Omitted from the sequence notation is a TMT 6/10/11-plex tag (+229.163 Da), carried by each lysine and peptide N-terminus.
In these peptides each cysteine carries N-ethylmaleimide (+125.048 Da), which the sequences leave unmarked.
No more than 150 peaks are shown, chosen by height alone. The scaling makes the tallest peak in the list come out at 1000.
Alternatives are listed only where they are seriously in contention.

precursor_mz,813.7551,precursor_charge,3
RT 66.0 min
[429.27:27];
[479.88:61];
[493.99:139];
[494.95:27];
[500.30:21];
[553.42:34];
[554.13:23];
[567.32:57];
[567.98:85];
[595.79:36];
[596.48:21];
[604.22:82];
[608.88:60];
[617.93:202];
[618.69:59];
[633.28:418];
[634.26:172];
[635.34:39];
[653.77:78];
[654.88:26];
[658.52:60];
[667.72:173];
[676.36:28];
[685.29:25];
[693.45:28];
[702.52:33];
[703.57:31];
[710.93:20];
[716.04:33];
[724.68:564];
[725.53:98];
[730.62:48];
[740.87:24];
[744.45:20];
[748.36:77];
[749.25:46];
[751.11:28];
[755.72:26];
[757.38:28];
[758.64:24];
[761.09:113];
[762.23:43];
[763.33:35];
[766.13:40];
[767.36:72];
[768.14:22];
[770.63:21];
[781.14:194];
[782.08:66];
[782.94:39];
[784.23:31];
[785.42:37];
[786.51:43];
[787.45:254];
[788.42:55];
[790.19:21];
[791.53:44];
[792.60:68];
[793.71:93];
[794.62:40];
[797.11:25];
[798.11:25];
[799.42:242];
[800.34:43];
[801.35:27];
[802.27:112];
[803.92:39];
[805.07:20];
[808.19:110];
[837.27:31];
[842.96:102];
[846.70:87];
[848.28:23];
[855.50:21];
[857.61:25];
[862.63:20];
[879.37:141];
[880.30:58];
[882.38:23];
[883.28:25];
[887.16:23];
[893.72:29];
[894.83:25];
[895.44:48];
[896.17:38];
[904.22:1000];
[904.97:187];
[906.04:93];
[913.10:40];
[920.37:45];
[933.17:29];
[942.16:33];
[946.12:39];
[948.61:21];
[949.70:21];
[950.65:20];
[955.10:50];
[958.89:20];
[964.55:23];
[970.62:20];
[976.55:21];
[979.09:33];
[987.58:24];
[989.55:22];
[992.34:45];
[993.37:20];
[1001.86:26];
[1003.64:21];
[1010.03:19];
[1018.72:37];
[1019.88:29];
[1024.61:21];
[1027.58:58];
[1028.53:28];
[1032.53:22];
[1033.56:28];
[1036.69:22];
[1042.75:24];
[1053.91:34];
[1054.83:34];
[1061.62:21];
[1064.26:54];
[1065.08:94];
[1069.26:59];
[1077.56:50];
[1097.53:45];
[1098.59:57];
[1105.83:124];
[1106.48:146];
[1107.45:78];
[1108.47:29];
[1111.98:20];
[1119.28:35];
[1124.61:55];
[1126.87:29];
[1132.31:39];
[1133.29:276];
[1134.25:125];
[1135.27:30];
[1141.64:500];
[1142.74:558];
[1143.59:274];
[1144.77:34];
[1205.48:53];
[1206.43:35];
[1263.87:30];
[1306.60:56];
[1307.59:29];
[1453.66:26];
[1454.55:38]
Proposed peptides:
#1 GVNKEFTVNIMDTCER, 99%
Modifications: only the fixed ones
Elemental formula: C99[13C]8H173N25[15N]2O33S2
Theoretical neutral mass: 2438.2340 Da
Error: +3.9 ppm
Bonds covered: 11 of 15
Taxon: Mus musculus
Precursor neutral mass: 2438.243 Da
Residues whose order the peaks leave open: G1-N3, T13-E15
Labelled peaks: 493.99 -> b5++; 500.30 -> b3; 617.93 -> b7++; 633.28 -> y4; 634.26 -> y4 13C; 667.72 -> b8++; 724.68 -> b9++; 748.36 -> y5; 749.25 -> y5 13C; 781.14 -> b10++; 808.19 -> prec-H2O+++; 846.70 -> b11++; 857.61 -> b4; 879.37 -> y6; 880.30 -> y6 13C; 904.22 -> b12++; 992.34 -> y7; 993.37 -> y7 13C; 1106.48 -> y8; 1107.45 -> y8 13C; 1133.29 -> b15++; 1205.48 -> y9; 1206.43 -> y9 13C; 1306.60 -> y10; 1307.59 -> y10 13C; 1453.66 -> y11

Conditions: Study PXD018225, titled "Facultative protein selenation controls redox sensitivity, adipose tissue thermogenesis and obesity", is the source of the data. Biological source: Mus musculus. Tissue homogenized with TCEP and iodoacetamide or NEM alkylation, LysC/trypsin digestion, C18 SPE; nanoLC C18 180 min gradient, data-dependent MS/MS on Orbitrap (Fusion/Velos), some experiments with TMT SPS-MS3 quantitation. Protein digestion was performed with trypsin. Spectra were acquired by CID fragmentation; the instrument was LTQ Orbitrap Velos. Fragment masses are of low resolution, good to about 0.5 m/z.